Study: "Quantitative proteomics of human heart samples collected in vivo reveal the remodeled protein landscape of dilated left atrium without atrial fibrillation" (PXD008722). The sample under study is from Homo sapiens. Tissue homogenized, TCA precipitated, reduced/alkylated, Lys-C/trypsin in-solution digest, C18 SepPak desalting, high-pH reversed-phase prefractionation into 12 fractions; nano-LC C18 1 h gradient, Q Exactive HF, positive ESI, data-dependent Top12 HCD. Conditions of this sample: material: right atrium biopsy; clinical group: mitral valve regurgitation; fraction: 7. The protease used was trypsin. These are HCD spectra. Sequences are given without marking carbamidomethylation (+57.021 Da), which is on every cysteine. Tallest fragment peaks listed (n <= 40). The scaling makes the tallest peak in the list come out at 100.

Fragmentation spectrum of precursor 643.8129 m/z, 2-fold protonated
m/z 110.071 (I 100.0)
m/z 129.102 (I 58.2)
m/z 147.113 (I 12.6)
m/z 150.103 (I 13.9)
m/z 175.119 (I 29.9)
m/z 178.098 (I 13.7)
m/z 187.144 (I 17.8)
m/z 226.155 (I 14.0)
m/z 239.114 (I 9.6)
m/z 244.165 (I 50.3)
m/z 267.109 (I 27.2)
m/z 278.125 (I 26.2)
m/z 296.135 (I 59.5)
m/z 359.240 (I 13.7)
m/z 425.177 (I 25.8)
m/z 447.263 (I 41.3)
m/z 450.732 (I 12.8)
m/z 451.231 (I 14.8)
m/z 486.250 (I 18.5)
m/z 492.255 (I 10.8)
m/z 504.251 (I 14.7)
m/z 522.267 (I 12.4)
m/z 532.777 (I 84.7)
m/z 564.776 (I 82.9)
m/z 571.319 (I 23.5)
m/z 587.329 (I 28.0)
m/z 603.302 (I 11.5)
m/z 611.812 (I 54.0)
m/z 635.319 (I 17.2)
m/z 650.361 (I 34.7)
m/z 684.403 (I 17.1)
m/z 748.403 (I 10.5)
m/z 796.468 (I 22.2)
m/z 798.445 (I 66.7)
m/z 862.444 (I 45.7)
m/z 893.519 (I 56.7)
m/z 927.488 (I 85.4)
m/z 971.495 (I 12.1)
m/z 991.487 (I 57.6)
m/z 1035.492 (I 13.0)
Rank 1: SAHENLM(+15.99)EAIR, probability 99%
Calculated mass: 1285.6085 Da
Matched intensity: 61%
Bonds covered: 7 of 10
Taxon: Homo sapiens
Measured neutral mass: 1285.611 Da
Residues the ladder does not order: S1-A2, M7-E8, A9-I10
Peak labels:
110.071: imm H
175.119: y1
278.125: b3-H2O
296.135: b3
359.240: y3
425.177: b4
532.777: y9-CH4SO++
564.776: y9++
571.319: y5-CH4SO
611.812: parent-CH4SO++
635.319: y5
684.403: y6-CH4SO
748.403: y6
798.445: y7-CH4SO
862.444: y7
927.488: y8-CH4SO
991.487: y8